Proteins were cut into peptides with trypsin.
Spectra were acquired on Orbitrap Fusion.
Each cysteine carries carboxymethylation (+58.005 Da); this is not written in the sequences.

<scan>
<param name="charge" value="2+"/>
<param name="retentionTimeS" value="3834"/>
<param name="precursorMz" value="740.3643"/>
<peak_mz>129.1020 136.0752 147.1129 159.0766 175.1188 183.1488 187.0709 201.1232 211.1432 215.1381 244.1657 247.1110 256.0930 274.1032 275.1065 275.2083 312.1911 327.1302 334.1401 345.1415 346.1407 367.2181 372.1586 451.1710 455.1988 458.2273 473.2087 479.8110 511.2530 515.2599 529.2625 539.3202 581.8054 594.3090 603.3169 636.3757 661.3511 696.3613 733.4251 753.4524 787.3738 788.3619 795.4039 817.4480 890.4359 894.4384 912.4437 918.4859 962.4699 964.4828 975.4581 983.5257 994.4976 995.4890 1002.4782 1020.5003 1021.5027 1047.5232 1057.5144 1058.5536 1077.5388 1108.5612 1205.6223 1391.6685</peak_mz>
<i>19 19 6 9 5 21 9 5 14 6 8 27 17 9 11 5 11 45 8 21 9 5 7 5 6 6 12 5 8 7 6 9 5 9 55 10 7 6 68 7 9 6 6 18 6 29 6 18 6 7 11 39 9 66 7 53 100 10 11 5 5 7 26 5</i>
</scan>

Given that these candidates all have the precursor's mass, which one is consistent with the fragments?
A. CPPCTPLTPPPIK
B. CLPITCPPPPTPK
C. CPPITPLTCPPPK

It's B: CLPITCPPPPTPK.

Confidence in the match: confident, 99%
Ion assignments: 147.1129 y1+, 244.1657 y2+, 539.3202 y5+, 636.3757 y6+, 733.4251 y7+, 367.2181 y7++, 894.4384 y8+, 995.4890 y9+, 1108.5612 y10+, 1205.6223 y11+, 603.3169 y11++, 275.1065 b2+, 372.1586 b3+, 129.1020 y1-H2O+, 594.3090 y11-H2O++, 247.1110 a2+, 312.1911 PIT internal, 473.2087 PITC internal